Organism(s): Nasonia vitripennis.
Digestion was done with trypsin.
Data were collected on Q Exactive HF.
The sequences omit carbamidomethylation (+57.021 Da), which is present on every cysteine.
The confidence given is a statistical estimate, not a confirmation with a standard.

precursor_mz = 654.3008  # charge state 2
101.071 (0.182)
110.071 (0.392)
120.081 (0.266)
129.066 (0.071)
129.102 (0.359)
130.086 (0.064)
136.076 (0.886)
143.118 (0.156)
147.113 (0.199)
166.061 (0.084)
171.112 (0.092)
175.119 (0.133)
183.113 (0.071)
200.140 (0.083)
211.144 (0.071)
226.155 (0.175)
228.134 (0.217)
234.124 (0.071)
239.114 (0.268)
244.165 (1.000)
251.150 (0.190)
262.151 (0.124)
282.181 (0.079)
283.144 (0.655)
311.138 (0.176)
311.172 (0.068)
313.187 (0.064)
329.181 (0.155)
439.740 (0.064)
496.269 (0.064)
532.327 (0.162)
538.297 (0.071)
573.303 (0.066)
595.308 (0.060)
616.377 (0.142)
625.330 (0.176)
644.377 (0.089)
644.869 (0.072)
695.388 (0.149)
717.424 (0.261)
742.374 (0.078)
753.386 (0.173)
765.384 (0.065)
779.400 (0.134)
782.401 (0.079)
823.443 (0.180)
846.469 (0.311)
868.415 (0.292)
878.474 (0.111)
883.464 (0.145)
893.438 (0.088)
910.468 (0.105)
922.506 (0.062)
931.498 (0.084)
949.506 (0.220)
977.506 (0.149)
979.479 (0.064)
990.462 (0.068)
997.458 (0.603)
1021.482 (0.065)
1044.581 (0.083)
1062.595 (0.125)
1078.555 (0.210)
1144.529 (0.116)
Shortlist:
1. YFEDQSYISR | confident
Modified residues: none
Theoretical neutral mass: 1306.5830 Da
Matched intensity: 34%
Backbone bonds with an ion: 8 of 9
From protein: LanC-like protein 2 (100121604, A0A7M7QI49)
Measured neutral mass: 1306.587 Da
Ions assigned: 101.071 is immonium Q | 120.081 is immonium F | 136.076 is immonium Y | 175.119 is y1 | 262.151 is y2 | 283.144 is a2 | 311.138 is b2 | 538.297 is y4 | 625.330 is y5 | 753.386 is y6 | 868.415 is y7 | 997.458 is y8 | 1144.529 is y9
Further peaks fit a co-eluting peptide: HTIQEGLVAIPK, 2+, precursor 653.38. Ions: 147.113 is y1 | 239.114 is b2 | 244.165 is y2 | 779.400 is b7 | 878.474 is b8 | 949.506 is b9 | 1062.595 is b10